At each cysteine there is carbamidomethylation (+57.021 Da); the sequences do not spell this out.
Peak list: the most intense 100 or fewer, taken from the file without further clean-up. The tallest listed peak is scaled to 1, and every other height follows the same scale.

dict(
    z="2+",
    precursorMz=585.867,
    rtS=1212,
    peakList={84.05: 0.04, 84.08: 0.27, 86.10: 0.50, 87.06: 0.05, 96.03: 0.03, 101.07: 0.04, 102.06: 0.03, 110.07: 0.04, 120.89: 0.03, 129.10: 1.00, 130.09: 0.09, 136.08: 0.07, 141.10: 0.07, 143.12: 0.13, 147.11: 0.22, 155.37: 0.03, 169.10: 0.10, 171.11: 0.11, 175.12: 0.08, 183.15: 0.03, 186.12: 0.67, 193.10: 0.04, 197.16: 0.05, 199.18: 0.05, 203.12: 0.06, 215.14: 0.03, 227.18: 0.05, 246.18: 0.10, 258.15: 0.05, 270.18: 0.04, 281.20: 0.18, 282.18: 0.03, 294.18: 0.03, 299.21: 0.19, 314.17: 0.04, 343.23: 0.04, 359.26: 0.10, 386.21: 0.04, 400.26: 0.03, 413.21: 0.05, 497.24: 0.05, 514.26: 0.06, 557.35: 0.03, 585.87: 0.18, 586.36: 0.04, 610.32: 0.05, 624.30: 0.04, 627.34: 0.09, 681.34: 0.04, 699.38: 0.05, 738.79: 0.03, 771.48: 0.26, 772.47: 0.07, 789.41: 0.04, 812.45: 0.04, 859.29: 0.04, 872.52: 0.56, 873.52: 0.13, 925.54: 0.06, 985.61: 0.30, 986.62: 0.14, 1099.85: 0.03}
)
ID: GKITGNQLLVK, probability 99%
Formula: C52H95N15O15; Calculated mass: 1169.7132 Da; Share of listed intensity explained: 77%; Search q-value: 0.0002; Protein's organism: Anaerostipes caccae; Observed mass: 1169.719 Da; Residues whose order the peaks leave open: G1-K2, G5-Q7
Interpreted peaks: 129.10 = y1-18; 186.12 = b2; 872.52 = y8; 86.10 = imm. L/I; 985.61 = y9; 84.08 = imm. K-17; 771.48 = y7; 147.11 = y1; 299.21 = b3; 281.20 = b3-18; 585.87 = parent^2+; 986.62 = y9 M+1; 873.52 = y8 M+1; 246.18 = y2; 169.10 = b2-17; 359.26 = y3; 130.09 = y1-17; 925.54 = b9; 699.38 = b7; 199.18 = LL-28 internal; 87.06 = imm. N; 227.18 = LL internal; 386.21 = ITGN internal; 343.23 = KIT internal; 84.05 = imm. Q-17; 101.07 = imm. Q; 215.14 = IT internal; 400.26 = b4; 282.18 = b3-17

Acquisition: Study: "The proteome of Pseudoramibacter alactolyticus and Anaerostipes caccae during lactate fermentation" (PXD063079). Species listed for the study: Anaerostipes caccae and Pseudoramibacter alactolyticus. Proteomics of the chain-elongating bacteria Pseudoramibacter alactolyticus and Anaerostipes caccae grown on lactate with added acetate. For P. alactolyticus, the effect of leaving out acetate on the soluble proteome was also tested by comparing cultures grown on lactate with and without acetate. Experimental condition: material: cells; time: mid-exponential phase. Proteolytic enzyme: trypsin. Acquisition details: instrument Q Exactive, fragmentation HCD.